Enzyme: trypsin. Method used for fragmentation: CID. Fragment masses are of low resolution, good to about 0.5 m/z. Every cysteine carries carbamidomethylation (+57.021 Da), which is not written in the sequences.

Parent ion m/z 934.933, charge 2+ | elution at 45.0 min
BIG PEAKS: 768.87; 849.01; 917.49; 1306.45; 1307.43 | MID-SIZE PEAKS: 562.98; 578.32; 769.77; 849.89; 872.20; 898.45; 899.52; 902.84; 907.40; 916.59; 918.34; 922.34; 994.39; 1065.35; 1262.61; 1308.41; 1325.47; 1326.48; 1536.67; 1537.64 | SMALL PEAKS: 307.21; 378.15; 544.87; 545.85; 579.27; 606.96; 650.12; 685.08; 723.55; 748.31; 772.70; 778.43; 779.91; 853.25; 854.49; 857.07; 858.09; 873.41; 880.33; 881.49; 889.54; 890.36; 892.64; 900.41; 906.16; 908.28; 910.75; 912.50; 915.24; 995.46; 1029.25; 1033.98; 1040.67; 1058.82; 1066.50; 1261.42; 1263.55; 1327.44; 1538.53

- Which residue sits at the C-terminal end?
  Lysine [K].

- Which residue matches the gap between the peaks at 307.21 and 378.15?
  The interval measures 70.94 and matches alanine (A), residue mass 71.04.

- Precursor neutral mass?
  It is 1867.851 Da, since (m/z − 1.00728) × 2 gives that value.

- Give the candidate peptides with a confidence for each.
  1. TACPNPYASESISLACK	0.99

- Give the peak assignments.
  y_2 at 307.21, y_3 at 378.15, y_5 at 578.32, y_14 2+ at 768.87, y_7 at 778.43, y_15 2+ at 849.01, y_8 at 907.40, y_9 at 994.39, y_9 13C at 995.46, y_10 at 1065.35, y_10 13C at 1066.50, y_12 at 1325.47, y_14 at 1536.67, y_14 13C at 1537.64

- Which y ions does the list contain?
  y2, y3, y5, y7, y8, y9, y10, y12, y14 and y15.

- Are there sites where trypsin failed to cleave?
  The peptide contains none.

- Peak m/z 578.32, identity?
  m/z 578.32 corresponds to y_5, i.e. the last 5 residues (SLACK), charge 1+.